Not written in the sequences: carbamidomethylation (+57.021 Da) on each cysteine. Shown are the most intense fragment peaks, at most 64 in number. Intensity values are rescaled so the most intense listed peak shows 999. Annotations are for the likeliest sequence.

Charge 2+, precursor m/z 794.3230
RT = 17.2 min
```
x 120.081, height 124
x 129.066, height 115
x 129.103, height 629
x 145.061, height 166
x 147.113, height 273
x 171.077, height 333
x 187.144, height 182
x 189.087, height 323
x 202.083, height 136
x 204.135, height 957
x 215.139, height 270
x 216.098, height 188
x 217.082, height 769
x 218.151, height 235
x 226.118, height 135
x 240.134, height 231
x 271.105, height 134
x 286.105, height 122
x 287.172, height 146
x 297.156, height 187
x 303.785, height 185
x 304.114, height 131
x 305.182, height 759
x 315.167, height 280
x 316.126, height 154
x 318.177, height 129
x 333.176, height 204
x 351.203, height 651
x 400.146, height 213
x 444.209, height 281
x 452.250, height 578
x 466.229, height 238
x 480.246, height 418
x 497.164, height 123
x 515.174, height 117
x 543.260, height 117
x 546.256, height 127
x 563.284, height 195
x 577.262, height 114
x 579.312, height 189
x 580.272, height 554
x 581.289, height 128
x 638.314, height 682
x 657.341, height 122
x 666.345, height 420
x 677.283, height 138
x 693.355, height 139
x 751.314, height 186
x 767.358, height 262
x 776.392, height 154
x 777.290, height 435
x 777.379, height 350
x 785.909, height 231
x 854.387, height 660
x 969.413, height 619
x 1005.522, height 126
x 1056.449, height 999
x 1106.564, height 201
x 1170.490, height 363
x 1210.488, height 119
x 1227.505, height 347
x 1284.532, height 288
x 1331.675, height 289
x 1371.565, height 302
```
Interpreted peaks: no ion series assigned
Candidate sequences: no peptide assigned
Measured neutral mass: 1586.631 Da

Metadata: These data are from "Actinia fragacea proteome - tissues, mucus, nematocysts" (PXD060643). Species: Actinia fragacea. Recorded for this sample: extract: SDT buffer protein extract, trypsin digest. Proteolysis was carried out with trypsin. Precursors were fragmented using HCD; instrument: Q Exactive HF.